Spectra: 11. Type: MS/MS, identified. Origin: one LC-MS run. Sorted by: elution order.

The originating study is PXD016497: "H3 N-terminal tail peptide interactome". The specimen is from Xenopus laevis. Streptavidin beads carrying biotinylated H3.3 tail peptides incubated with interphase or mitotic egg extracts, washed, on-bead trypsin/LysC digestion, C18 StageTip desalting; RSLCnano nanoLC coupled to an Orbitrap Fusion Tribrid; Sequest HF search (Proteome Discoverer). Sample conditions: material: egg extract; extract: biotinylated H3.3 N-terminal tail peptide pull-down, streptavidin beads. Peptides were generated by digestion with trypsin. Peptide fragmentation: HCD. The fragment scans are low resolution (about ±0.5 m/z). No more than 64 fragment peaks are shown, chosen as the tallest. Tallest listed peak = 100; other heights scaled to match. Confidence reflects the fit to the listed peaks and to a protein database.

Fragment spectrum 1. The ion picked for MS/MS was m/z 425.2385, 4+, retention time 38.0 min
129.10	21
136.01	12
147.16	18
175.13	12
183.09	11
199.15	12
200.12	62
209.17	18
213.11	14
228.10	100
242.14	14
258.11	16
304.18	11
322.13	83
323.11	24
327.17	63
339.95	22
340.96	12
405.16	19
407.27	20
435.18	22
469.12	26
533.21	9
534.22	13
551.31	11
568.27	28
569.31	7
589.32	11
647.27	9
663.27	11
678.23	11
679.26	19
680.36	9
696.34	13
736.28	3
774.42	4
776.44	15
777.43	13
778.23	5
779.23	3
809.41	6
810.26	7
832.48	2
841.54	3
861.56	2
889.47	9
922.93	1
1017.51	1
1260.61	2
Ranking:
  LAHIPDEIIQVGHQK	99%
Error: -0.7 ppm
Annotated peaks:
- b_3, 322.13
- y_5, 568.27
- y_4, 469.12
- b_4, 435.18
- y_1-H2O, 129.10
- a_4, 407.27
- y_6-NH3, 679.26
- y_7 2+, 405.16
- y_1, 147.16
- y_2-NH3, 258.11
- b_7 or b_14 2+, 776.44
- y_6, 696.34
- b_3-H2O, 304.18
- y_6-H2O, 678.23
- y_5-NH3, 551.31
- b_6, 647.27
- y_6-NH3 iso1, 680.36
- b_8, 889.47
- y_5 iso1, 569.31
- y_7, 809.41

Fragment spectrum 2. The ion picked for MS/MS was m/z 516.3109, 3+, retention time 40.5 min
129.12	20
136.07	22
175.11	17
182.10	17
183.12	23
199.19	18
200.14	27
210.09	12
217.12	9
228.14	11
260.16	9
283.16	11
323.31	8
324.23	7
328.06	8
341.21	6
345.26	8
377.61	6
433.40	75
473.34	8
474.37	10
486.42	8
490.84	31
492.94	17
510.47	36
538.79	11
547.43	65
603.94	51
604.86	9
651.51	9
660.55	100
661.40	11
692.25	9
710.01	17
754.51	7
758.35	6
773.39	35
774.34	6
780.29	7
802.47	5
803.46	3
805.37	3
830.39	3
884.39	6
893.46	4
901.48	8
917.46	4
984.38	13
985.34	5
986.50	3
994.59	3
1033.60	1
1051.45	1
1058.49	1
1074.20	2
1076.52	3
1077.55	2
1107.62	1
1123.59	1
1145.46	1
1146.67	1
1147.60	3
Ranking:
  QVLIIDGRGHLLGR	99%
Error: +0.3 ppm
Annotated peaks:
- y_12 2+, 660.55
- y_8 2+, 433.40
- y_10 2+, 547.43
- y_11 2+, 603.94
- parent-H2O 3+, 510.47
- y_9 2+, 490.84
- a_2, 200.14
- y_13 2+, 710.01
- y_1, 175.11
- b_2-H2O, 210.09
- b_2, 228.14
- y_10-NH3 2+ or y_10-H2O 2+, 538.79
- y_12-H2O 2+, 651.51
- y_3, 345.26
- b_3-H2O, 323.31
- b_3, 341.21
- y_10-NH3, 1076.52
- y_10-NH3 iso1, 1077.55

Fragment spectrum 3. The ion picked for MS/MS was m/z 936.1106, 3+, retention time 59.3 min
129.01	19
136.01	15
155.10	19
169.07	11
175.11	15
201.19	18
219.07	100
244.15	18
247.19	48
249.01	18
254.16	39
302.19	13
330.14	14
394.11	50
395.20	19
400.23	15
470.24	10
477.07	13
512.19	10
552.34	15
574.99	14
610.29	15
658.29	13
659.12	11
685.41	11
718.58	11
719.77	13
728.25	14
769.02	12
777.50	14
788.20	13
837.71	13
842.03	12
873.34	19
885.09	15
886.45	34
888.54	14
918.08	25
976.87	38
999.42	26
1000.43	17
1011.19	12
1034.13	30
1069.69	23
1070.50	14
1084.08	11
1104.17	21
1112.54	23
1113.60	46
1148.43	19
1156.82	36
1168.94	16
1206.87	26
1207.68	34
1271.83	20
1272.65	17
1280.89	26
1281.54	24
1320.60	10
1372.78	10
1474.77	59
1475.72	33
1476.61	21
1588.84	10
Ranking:
  YEGSGTELEFPSVEDDGTHGVLQLAR	85%
  other	15%
Error: +0.2 ppm
Annotated peaks:
- b_4 2+, 219.07
- b_10, 1113.60
- y_21 2+, 1156.82
- b_24 2+, 1280.89
- b_21 2+, 1104.17
- y_4 2+, 244.15
- Imm-Y, 136.01
- y_1, 175.11
- y_4-NH3, 470.24

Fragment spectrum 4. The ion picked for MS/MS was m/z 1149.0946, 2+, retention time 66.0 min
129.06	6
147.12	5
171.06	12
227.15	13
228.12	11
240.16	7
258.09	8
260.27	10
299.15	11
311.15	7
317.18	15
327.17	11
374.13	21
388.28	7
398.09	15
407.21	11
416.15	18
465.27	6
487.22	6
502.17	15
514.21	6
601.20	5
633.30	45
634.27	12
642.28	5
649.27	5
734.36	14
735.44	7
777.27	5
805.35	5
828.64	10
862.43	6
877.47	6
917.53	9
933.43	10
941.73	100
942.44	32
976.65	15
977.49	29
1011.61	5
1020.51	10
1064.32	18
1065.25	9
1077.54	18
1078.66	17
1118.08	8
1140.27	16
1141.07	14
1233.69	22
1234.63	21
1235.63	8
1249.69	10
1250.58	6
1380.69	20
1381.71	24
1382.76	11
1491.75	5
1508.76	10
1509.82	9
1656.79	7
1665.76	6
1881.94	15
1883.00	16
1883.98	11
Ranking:
  VASSAPEFQFGVTNKTPEFLK	99%
Error: +0.3 ppm
Annotated peaks:
- y_16 2+, 941.73
- y_5, 633.30
- y_17 2+, 977.49
- y_11, 1233.69
- y_11 iso1, 1234.63
- y_12, 1380.69
- b_5, 416.15
- b_10 or y_19 2+, 1064.32
- y_9, 1077.54
- parent-H2O 2+, 1140.27
- y_16 iso1, 1883.00
- a_4, 317.18
- b_5-H2O, 398.09
- y_16, 1881.94
- y_6, 734.36
- b_2, 171.06
- y_5 iso1, 634.27
- b_4-H2O, 327.17
- y_3, 407.21
- y_14 2+, 828.64
- y_13, 1508.76
- y_2, 260.27
- y_18 2+, 1020.51
- y_13 iso1, 1509.82
- b_9, 917.53
- b_3, 258.09
- y_6 iso1, 735.44
- b_3-H2O, 240.16
- a_5, 388.28
- y_1-H2O, 129.06
- y_7, 862.43
- y_1, 147.12
- b_7, 642.28
- y_13-NH3, 1491.75
- y_18-H2O 2+, 1011.61

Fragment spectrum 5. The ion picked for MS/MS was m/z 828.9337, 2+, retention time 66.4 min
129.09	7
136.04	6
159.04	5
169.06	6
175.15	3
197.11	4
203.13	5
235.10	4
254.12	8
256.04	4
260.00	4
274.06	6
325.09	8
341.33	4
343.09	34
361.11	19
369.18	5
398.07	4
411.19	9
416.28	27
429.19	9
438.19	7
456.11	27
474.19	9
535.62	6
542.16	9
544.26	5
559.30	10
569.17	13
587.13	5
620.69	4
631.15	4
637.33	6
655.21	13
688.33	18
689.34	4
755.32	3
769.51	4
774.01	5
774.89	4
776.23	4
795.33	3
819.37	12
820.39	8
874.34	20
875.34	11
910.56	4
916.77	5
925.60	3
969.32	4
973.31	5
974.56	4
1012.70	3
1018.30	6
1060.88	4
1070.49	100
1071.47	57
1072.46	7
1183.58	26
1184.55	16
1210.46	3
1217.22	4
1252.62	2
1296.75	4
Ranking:
  SDGTILPVWGSQPTAK	99%
Error: +0.6 ppm
Annotated peaks:
- y_10, 1070.49
- y_10 iso1, 1071.47
- b_4-H2O, 343.09
- b_5-H2O, 456.11
- y_4, 416.28
- y_11, 1183.58
- y_8, 874.34
- b_4, 361.11
- y_7, 688.33
- y_11 iso1, 1184.55
- b_6-H2O, 569.17
- y_8 iso1, 875.34
- a_6, 559.30
- y_8-H2O 2+ or y_8-NH3 2+, 429.19
- b_5, 474.19
- y_1-H2O, 129.09
- b_6, 587.13
- Imm-W, 159.04
- b_2, 203.13
- y_5, 544.26
- y_7 iso1, 689.34
- b_3, 260.00
- y_12, 1296.75
- a_2, 175.15

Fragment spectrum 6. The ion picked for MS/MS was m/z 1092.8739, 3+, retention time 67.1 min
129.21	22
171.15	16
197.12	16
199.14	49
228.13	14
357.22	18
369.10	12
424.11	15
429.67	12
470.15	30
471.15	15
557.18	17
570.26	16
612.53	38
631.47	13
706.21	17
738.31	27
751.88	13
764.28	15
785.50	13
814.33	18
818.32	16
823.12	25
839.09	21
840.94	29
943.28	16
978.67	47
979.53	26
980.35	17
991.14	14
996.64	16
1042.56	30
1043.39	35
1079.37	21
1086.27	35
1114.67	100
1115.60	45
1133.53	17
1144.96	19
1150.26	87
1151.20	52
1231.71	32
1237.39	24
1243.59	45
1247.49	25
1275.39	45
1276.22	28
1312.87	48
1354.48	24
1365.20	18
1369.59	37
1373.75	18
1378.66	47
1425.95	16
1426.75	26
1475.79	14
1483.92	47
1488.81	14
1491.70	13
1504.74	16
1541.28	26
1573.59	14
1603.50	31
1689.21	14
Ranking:
  VVINNSTSYAGSQGPSASAYVTYIRSEDALR	90%
Error: -1.8 ppm
Annotated peaks:
- y_21 2+, 1114.67
- y_22 2+, 1150.26
- b_2, 199.14
- y_18 2+ or b_9, 978.67
- b_14, 1378.66
- y_24 2+, 1275.39
- y_10 2+, 612.53
- y_26 2+, 1369.59
- y_20 2+, 1086.27
- y_23 2+, 1231.71
- y_19 2+, 1042.56
- b_15 2+, 738.31
- a_2, 171.15
- b_15, 1475.79

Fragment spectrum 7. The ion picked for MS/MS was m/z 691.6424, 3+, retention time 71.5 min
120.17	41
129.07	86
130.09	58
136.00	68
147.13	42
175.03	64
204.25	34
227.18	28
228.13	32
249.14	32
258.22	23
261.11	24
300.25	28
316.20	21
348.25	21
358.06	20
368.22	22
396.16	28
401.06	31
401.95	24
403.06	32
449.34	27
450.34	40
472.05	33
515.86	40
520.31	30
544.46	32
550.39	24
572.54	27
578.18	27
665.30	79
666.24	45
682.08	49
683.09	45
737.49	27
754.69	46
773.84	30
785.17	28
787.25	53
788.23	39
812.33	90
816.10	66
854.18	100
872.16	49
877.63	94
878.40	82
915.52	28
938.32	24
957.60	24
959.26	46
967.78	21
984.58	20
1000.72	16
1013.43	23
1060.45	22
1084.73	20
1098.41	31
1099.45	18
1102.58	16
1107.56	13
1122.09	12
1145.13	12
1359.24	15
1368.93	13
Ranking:
  TATM(ox)VDSSFGTFFSETGSGK	99%
Error: +0.4 ppm | Protein: Tubulin alpha chain (tubal3.S, Q6NRV3)
Annotated peaks:
- y_8, 812.33
- y_1-H2O, 129.07
- y_7, 665.30
- y_7 iso1, 666.24
- y_1, 147.13
- Imm-F, 120.17
- y_2, 204.25
- b_5, 520.31
- y_6, 578.18
- y_5, 449.34
- y_11-H2O 2+, 550.39
- b_9-H2O, 938.32
- b_10, 1013.43
- y_10, 1060.45
- y_4, 348.25

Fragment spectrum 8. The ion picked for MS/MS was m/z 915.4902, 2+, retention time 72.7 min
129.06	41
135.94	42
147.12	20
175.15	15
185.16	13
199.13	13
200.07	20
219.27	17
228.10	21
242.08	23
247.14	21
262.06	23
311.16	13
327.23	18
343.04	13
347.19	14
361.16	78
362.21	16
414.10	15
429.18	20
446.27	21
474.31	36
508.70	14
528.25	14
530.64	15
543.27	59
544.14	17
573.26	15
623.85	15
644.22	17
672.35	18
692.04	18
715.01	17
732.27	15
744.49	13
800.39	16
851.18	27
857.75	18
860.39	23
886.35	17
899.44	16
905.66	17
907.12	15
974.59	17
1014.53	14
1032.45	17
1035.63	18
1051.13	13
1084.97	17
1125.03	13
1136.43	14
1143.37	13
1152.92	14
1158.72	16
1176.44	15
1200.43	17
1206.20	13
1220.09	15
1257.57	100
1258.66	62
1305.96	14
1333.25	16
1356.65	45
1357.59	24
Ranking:
  VFNIVGGEDVQEPVSLK	99%
Error: +4.8 ppm | Protein: Box C/D snoRNA protein 1 (znhit6.S, A0A8J0V263)
Annotated peaks:
- y_12, 1257.57
- b_3, 361.16
- y_12 iso1, 1258.66
- y_5, 543.27
- y_13, 1356.65
- y_1-H2O, 129.06
- b_4, 474.31
- y_13 iso1, 1357.59
- y_2-H2O, 242.08
- b_2, 247.14
- y_4, 446.27
- y_1, 147.12
- y_6, 672.35
- y_5 iso1, 544.14
- b_3 iso1, 362.21
- y_8, 899.44
- y_7, 800.39
- b_5, 573.26
- y_3, 347.19
- y_9, 1014.53

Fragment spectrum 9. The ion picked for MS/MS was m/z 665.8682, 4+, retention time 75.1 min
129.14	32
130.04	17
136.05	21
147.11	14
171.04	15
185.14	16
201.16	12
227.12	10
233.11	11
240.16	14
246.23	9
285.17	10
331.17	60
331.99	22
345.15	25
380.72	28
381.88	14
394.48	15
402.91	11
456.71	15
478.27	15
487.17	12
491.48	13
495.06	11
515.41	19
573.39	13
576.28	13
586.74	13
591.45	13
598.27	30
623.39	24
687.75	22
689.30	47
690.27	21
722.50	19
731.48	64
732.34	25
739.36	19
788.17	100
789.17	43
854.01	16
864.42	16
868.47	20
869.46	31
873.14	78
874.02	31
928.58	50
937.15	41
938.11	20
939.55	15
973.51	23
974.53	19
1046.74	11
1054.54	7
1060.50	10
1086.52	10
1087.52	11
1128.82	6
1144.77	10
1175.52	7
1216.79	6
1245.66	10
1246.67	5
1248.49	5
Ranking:
  TGFRQVVQGLLSETYLESHRLVK	99%
Error: -0.3 ppm | Protein: DNA replication licensing factor mcm7-B (mcm7-b, Q7ZXB1)
Annotated peaks:
- y_13 2+, 788.17
- y_15 2+, 873.14
- y_12 2+, 731.48
- b_6, 689.30
- y_16 2+, 937.15
- y_1-H2O, 129.14
- b_6 2+, 345.15
- y_10 2+, 623.39
- b_9, 973.51
- y_11 2+, 687.75
- Imm-Y, 136.05
- b_6 iso1, 690.27
- y_7, 868.47
- y_4, 515.41
- y_12-H2O 2+ or y_6-NH3, 722.50
- y_6, 739.36
- y_22 3+, 854.01
- y_1, 147.11
- y_8 2+, 491.48
- b_11-H2O 2+, 591.45
- b_9 2+, 487.17
- b_10, 1086.52
- y_10, 1245.66
- y_2, 246.23
- y_10 iso1, 1246.67
- b_22-H2O 2+, 1248.49

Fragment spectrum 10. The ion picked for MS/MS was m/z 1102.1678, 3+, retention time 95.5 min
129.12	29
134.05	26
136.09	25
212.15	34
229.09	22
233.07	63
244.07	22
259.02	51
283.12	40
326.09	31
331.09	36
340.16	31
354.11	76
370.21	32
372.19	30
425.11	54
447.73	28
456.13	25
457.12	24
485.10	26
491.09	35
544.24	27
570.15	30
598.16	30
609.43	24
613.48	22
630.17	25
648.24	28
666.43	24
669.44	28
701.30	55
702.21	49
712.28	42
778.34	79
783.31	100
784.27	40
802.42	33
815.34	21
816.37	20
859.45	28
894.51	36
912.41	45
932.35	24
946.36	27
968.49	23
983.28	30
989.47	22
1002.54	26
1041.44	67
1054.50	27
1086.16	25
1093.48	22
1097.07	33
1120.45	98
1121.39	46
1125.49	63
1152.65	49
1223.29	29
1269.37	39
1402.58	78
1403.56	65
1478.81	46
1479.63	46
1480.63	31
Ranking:
  LYQGAGGMPGGMPGGFPGAGAAPSGGASSGPTIEEVD	90%
Error: +0.1 ppm
Annotated peaks:
- b_12, 1120.45
- b_8, 778.34
- y_15, 1402.58
- y_15 iso1, 1403.56
- y_2, 233.07
- b_12 iso1, 1121.39
- y_4, 491.09
- y_7, 802.42
- y_8, 859.45
- y_9, 946.36
- y_1, 134.05
- Imm-Y, 136.09
- b_7-NH3, 630.17
- b_13 2+, 609.43
- b_10, 932.35
- b_15 2+, 666.43
- b_11, 989.47

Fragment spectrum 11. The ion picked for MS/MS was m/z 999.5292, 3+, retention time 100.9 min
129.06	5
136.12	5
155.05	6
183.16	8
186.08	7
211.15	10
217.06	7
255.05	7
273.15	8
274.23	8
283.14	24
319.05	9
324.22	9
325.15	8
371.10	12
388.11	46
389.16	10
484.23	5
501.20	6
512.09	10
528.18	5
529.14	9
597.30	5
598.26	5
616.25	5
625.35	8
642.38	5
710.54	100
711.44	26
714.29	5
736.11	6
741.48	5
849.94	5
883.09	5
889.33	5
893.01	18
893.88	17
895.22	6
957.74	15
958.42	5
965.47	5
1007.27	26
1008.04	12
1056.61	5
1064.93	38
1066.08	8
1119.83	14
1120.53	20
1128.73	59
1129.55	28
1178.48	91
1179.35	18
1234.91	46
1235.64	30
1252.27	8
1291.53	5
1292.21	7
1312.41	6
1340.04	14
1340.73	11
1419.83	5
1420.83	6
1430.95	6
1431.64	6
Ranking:
  FGNPLLVQDVESYDPILNPVLNREVR	90%
Error: -3.7 ppm
Annotated peaks:
- y_12 2+ or y_18 3+, 710.54
- y_20 2+, 1178.48
- y_19 2+, 1128.73
- y_21 2+, 1234.91
- a_4, 388.11
- y_18 2+, 1064.93
- y_17 2+, 1007.27
- y_15 2+, 893.01
- y_16 2+, 957.74
- y_19-H2O 2+, 1119.83
- y_23 2+, 1340.04
- b_3, 319.05
- b_5, 529.14
- y_2, 274.23
- b_6-NH3, 625.35
- y_8-NH3, 965.47
- b_19 2+, 1056.61
- y_22 2+, 1291.53
- y_12, 1419.83
- Imm-Y, 136.12
- b_7, 741.48
- b_6, 642.38